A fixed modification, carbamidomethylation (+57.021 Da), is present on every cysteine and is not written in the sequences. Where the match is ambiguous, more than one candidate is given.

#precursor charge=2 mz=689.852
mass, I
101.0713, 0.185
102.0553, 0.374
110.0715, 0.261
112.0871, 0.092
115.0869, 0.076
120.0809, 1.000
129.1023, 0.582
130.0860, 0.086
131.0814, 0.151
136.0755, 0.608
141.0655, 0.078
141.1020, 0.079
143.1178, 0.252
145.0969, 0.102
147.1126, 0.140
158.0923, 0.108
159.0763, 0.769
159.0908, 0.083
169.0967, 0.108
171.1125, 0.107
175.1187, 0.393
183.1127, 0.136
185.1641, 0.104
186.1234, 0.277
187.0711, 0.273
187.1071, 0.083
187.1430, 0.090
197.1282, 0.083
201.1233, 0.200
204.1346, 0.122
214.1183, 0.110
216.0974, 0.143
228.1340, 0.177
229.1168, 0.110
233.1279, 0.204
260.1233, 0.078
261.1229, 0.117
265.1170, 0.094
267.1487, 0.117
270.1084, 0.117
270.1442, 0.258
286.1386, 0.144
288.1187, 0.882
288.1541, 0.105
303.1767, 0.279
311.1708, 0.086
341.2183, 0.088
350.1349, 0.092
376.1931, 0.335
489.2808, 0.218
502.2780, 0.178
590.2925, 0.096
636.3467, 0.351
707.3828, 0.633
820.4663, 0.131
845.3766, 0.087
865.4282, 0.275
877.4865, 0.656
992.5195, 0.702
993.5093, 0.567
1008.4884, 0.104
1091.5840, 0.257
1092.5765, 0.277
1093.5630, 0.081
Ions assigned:
- 102.0553: Imm-E
- 112.0871: Imm-R-NH3
- 120.0809: Imm-F
- 131.0814: a2
- 141.0655: b2-H2O
- 143.1178: int(GL-CO)
- 158.0923: y1-NH3
- 159.0763: b2
- 171.1125: int(GL)
- 175.1187: y1
- 187.0711: int(GE)
- 201.1233: int(EV-CO)
- 228.1340: int(IGG)
- 229.1168: int(EV)
- 260.1233: a3
- 270.1084: b3-H2O
- 286.1386: int(GEV)
- 288.1187: b3
- 376.1931: y4
- 489.2808: y5
- 636.3467: y6
- 707.3828: y7
- 820.4663: y8
- 877.4865: y9
- 992.5195: y10
- 1091.5840: y11
Sequences that fit: {"TGEVDGLAFIGGSR": "99%"}
Formula: C59H95N17O21
Matched intensity: 57%
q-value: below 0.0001
Taxon: Phaeodactylum tricornutum
Neutral mass: 1377.689 Da

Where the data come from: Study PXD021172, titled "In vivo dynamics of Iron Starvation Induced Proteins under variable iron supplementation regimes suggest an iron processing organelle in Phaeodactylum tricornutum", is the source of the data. The sample comes from Phaeodactylum tricornutum. Sample conditions: material: cells. Protease: trypsin. Which instrument? Q Exactive Plus.